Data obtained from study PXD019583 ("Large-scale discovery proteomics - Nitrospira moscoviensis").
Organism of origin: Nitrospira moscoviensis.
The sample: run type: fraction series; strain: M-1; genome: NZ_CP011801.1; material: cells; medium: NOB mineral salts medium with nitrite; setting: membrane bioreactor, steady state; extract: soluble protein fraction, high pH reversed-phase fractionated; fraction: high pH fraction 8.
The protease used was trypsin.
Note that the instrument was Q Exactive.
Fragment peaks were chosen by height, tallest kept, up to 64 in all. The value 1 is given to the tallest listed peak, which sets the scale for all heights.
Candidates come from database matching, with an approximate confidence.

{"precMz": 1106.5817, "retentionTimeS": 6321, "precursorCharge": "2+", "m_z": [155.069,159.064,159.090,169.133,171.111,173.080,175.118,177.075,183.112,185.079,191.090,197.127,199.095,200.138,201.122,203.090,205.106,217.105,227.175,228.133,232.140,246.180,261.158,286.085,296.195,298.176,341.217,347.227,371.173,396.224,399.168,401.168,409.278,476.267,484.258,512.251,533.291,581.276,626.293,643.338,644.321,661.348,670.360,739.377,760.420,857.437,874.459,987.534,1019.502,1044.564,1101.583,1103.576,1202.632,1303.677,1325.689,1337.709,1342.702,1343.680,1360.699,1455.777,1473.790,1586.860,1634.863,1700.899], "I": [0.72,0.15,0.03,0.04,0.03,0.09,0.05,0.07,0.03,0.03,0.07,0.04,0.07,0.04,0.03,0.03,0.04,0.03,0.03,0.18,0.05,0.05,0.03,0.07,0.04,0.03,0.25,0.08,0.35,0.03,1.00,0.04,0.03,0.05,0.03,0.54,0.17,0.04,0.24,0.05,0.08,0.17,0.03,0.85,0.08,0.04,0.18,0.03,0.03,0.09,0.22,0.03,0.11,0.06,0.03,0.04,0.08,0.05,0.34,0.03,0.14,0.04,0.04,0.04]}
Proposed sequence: C(+39.99)AALLNLLGTTGGINVQGETVK (70%); anything else (30%)
Neutral mass: 2211.149 Da
Assignments:
| m/z | ion |
|---|---|
| 399.168 | b4 |
| 739.377 | b7 |
| 512.251 | b5 |
| 371.173 | a4 |
| 1360.699 | y14 |
| 341.217 | internal-LLN |
| 626.293 | b6 |
| 1101.583 | y11 |
| 874.459 | y8 |
| 228.133 | internal-LN |
| 533.291 | y5 |
| 661.348 | y6 |
| 1473.790 | y15 |
| 1202.632 | y12 |
| 1044.564 | y10 |
| 347.227 | y3 |
| 760.420 | y7 |
| 644.321 | y6-NH3 |
| 286.085 | b3 |
| 1303.677 | y13 |
| 246.180 | y2 |
| 1343.680 | y14-NH3 |
| 643.338 | y6-H2O |
| 476.267 | y4 |
| 857.437 | y8-NH3 |
| 200.138 | internal-LN-CO |
| 1586.860 | y16 |
| 1700.899 | y17 |
| 987.534 | y9 |
| 201.122 | internal-TV |
| 484.258 | a5 |
| 227.175 | internal-LL |
| 171.111 | internal-LG |
| 1455.777 | y15-H2O |
| 183.112 | internal-TV-H2O |